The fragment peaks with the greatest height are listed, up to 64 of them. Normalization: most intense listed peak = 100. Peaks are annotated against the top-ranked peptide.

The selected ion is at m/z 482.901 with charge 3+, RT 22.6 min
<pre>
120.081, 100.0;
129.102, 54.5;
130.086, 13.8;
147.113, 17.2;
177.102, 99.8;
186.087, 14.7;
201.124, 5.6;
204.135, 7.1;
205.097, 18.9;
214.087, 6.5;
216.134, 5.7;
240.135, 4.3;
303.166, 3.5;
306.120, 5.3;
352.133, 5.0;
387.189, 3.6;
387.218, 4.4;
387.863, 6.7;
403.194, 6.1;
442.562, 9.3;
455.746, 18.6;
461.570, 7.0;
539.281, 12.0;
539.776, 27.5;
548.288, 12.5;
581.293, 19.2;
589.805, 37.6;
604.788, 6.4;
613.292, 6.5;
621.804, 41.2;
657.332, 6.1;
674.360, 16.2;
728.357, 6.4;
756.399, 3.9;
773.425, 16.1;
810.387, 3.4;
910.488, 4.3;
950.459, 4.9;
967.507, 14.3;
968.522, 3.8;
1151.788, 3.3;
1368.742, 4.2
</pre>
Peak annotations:
- 147.113: y1
- 674.360: y5
- 773.425: y6
- 387.218: y6++
- 910.488: y7
- 455.746: y7++
- 967.507: y8
- 548.288: y9++
- 621.804: y10++
- 205.097: b2
- 352.133: b3
- 129.102: y1-H2O
- 130.086: y1-NH3
- 387.189: y3-NH3
- 657.332: y5-NH3
- 756.399: y6-NH3
- 539.281: y9-H2O++
- 539.776: y9-NH3++
- 589.805: y10-CH4SO++
- 613.292: y10-NH3++
- 177.102: a2
- 461.570: precursor-CH4SO+++
- 186.087: int. QG
- 120.081: imm. F
Call: GFM[Oxidation]QGHVNRQEK
Assignment confidence: very high
Calculated mass: 1445.6834 Da; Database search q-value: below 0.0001; Protein match: ATP-dependent DNA/RNA helicase DHX36 (DHX36, Q9H2U1); Species: Homo sapiens

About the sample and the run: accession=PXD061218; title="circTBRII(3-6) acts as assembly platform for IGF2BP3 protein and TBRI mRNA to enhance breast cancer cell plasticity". The sample was obtained from Homo sapiens. RNA pull-down with biotinylated probes and streptavidin beads from MDA-MB-231 lysate; on-bead trypsin digestion; nano C18 LC-MS/MS (120 min gradient) on Orbitrap Exploris 480, data-dependent top 20 HCD. Sample details: strain: MDA-MB-231; material: cell lysate; extract: RNA pull-down with biotinylated antisense probe, on-bead tryptic digest. The sample was digested using trypsin. Acquisition: HCD on Orbitrap Exploris 480.